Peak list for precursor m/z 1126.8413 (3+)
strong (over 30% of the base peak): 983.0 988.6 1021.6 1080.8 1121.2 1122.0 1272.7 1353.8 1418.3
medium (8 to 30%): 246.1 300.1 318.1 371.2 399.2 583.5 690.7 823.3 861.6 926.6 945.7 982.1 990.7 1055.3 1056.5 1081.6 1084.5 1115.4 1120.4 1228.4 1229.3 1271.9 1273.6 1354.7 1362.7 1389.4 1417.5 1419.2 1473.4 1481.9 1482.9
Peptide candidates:
#1 ESTVQGAYSSEEMKEGGIDVDTFQ(+0.98)EREEAR - 30%
#2 ESTVQGAYSSEEMKEGGIDVDTFQEREEAR isolated at M+1 - 5%
Measured neutral mass: 3377.502 Da
Matched peaks, taking the likeliest candidate: 246.1 (y2 +AR) | 990.7 (y17^2) | 1120.4 (y19^2 +EM) | 1228.4 (y21^2 +SE) | 1271.9 (y22^2 +S) | 1353.8 (y23^2 +Y) | 1389.4 (y24^2 +A) | 1417.5 (y25^2 +G) | 945.7 (y25^3) | 1481.9 (y26^2 +Q) | 988.6 (y26^3) | 1021.6 (y27^3 +V) | 318.1 (b3 +EST) | 1362.7 (y11-H2O) | 300.1 (b3-H2O) | 399.2 (b4-H2O) | 926.6 (y16^2 or y24^3)

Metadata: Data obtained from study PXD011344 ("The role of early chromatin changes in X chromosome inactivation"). Species sampled: Mus musculus. Conditions of this sample: strain: TX1072 female embryonic stem cell line or derived clone; material: embryonic stem cell nuclear extract; extract: anti-FLAG immunoprecipitation, on-bead digest. Cleaved with trypsin. Acquired on Orbitrap Fusion with HCD. Fragments were measured at unit resolution, so match them within 0.5 m/z.